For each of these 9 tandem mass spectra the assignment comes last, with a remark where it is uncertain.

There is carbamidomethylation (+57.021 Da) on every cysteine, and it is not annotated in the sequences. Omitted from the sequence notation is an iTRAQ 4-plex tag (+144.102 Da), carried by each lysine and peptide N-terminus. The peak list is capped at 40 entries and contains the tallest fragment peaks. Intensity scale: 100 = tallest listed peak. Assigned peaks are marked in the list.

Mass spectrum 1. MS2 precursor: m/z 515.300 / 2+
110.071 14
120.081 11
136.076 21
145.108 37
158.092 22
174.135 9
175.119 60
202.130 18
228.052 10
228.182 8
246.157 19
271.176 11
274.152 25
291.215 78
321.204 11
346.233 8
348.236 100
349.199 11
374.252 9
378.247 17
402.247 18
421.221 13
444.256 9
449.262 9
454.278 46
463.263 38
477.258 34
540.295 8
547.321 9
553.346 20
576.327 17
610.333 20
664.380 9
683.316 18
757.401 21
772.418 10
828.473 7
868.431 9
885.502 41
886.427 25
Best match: unassigned
Precursor neutral mass: 1028.585 Da

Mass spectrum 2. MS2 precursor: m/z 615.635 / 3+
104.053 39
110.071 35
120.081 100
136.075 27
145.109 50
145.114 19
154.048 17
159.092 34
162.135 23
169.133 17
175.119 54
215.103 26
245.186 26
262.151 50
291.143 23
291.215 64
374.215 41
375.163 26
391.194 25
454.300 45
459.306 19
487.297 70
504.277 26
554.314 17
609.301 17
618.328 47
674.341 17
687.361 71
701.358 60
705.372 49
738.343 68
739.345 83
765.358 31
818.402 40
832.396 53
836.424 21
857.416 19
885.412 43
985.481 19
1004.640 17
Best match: unidentified
Precursor neutral mass: 1843.883 Da

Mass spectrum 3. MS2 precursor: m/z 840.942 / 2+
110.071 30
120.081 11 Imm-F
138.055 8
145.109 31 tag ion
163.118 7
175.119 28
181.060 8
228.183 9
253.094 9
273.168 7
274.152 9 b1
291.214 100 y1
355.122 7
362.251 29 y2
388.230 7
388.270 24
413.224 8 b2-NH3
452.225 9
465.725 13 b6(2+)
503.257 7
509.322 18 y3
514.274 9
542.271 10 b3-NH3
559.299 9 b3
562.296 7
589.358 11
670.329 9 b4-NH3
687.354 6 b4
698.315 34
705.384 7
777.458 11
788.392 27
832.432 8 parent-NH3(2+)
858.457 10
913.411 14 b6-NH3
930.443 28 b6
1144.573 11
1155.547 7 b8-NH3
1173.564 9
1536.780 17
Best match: EREQQDLEFAK [0.95]
Precursor neutral mass: 1679.869 Da

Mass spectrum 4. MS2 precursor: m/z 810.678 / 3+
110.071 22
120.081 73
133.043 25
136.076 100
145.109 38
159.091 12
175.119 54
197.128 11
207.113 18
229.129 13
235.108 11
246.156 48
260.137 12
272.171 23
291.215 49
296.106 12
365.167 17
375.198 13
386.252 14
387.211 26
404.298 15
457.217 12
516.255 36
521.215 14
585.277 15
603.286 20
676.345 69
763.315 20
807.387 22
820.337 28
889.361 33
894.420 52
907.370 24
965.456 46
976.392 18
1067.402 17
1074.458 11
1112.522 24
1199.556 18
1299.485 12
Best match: unidentified
Precursor neutral mass: 2429.012 Da

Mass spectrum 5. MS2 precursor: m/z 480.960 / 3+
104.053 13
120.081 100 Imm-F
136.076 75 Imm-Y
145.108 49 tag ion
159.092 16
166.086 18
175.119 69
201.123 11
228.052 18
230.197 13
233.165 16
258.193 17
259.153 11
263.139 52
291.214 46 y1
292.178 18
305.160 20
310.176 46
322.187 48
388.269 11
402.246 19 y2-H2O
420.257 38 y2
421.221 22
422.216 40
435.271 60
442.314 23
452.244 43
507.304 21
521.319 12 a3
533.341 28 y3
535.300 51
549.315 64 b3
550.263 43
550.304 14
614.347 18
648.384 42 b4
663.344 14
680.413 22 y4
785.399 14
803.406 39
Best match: YLQVLFIEK [0.90]
Precursor neutral mass: 1439.858 Da

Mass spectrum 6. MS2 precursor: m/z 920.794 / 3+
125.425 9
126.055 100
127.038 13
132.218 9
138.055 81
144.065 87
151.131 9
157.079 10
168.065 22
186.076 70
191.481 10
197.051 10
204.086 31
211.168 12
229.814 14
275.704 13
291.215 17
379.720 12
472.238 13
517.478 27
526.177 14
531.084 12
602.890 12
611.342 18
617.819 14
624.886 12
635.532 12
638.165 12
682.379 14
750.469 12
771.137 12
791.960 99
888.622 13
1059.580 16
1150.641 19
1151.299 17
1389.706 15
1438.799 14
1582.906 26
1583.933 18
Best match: not identified
Precursor neutral mass: 2759.360 Da

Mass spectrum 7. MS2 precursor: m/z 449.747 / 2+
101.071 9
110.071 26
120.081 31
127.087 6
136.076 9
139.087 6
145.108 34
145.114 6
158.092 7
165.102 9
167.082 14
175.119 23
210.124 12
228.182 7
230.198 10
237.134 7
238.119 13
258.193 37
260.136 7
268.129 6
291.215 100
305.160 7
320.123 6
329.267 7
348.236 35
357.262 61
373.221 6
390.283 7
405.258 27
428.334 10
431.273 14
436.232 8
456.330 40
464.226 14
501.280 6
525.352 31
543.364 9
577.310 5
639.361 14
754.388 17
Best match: unknown
Precursor neutral mass: 897.479 Da

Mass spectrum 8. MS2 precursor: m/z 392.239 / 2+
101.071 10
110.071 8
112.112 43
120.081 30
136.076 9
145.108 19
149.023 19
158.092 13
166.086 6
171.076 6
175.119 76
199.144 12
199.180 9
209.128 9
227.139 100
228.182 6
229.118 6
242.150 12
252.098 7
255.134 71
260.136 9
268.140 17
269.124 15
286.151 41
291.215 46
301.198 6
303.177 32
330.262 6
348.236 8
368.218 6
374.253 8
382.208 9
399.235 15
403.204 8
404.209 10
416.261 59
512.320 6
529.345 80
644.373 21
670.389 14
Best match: unknown
Precursor neutral mass: 782.463 Da

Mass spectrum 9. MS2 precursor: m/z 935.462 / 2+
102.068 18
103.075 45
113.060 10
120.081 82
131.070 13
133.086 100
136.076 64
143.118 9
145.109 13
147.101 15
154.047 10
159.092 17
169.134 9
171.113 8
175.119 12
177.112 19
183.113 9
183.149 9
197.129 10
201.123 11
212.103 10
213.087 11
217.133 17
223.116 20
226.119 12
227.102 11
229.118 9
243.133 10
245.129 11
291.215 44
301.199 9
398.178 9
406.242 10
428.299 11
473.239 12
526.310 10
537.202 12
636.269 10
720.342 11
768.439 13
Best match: unassigned
Precursor neutral mass: 1868.909 Da

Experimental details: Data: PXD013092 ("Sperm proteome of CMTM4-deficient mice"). The sample under study is from Mus musculus. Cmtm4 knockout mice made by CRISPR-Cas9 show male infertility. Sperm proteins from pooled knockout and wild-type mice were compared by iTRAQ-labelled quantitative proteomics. Recorded for this sample: material: sperm; itraq mix: Cmtm4 knockout and wild type. The digesting enzyme was trypsin. These spectra were measured on Q Exactive.